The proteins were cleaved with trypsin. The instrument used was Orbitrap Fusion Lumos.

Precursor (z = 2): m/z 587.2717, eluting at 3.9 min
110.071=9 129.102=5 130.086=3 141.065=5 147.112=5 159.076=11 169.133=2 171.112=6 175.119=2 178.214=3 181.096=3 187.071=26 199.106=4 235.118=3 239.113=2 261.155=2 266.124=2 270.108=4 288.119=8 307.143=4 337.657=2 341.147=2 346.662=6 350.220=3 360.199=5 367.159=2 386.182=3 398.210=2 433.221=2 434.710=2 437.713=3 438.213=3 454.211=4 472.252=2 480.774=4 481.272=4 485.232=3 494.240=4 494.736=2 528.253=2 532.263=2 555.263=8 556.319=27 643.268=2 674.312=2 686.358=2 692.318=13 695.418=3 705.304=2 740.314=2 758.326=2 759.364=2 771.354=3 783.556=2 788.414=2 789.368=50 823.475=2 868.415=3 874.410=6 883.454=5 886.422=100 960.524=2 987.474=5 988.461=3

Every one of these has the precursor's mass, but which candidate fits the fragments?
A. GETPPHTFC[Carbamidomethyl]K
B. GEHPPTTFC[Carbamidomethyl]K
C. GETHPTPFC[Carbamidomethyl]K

Choice A (GETPPHTFC[Carbamidomethyl]K).

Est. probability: 99%
Annotated peaks: 147.11 [y1+ +K]; 307.14 [y2+ +C[Carbamidomethyl]]; 454.21 [y3+ +F]; 555.26 [y4+ +T]; 692.32 [y5+ +H]; 346.66 [y5++]; 789.37 [y6+ +P]; 886.42 [y7+ +P]; 987.47 [y8+ +T]; 494.24 [y8++]; 187.07 [b2+ +GE]; 288.12 [b3+ +T]; 129.10 [y1-H2O+]; 130.09 [y1-NH3+]; 674.31 [y5-H2O+]; 337.66 [y5-H2O++]; 771.35 [y6-H2O+]; 386.18 [y6-H2O++]; 868.42 [y7-H2O+]; 434.71 [y7-H2O++]; 485.23 [y8-H2O++]; 270.11 [b3-H2O+]; 367.16 [b4-H2O+]; 159.08 [a2+]; 171.11 [TP-CO internal]; 181.10 [TP-H2O internal]; 199.11 [TP internal]; 235.12 [PH internal]; 239.11 [HT internal]; 433.22 [TPPH internal]; 643.27 [PHTFC[Carbamidomethyl] internal]; 740.31 [PPHTFC[Carbamidomethyl] internal]; 110.07 [immonium H]